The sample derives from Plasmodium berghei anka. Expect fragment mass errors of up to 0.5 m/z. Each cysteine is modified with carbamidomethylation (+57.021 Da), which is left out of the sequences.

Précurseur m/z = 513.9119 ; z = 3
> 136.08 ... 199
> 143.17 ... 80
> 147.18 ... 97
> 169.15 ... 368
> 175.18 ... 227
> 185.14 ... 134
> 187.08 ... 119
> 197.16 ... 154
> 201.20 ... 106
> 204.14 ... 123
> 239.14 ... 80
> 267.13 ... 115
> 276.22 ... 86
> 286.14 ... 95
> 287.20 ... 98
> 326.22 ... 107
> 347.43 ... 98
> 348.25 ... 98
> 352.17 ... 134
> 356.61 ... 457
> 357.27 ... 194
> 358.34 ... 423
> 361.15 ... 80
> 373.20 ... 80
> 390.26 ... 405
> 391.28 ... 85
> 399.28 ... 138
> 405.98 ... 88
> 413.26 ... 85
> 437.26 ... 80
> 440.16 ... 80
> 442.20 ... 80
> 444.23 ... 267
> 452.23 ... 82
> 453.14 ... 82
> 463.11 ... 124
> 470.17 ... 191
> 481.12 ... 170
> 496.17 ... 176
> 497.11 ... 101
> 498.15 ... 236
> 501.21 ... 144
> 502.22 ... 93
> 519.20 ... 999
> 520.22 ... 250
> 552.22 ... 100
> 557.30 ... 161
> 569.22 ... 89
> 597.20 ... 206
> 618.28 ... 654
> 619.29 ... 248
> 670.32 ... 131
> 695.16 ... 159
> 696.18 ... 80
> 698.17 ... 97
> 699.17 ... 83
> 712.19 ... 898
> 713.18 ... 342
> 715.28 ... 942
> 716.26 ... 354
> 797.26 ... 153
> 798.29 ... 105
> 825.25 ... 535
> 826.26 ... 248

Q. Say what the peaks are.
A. 175.18 (y1); 286.14 (y2-NH3); 356.61 (b6^2+); 358.34 (y6^2+); 361.15 (b3); 373.20 (y3-NH3); 390.26 (y3); 391.28 (y3 isotope); 413.26 (b7^2+); 437.26 (y11^3+); 470.17 (a4); 498.15 (b4); 501.21 (y4-H2O); 519.20 (y4); 520.22 (y4 isotope); 569.22 (a5); 597.20 (b5); 618.28 (y5); 712.19 (b6); 713.18 (b6 isotope); 715.28 (y6); 716.26 (y6 isotope); 825.25 (b7); 826.26 (b7 isotope)

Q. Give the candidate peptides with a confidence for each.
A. CAEHVDIPVESQR
Match confidence: 99%

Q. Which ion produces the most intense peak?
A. m/z 519.20: y4, the last 4 residues (ESQR), charge 1+.

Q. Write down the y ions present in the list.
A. y1, y3, y4, y5, y6 and y11.

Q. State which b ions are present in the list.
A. b3, b4, b5, b6 and b7.

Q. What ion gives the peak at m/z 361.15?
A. Identity of m/z 361.15: b3 - the first 3 residues (CAE), charge 1+.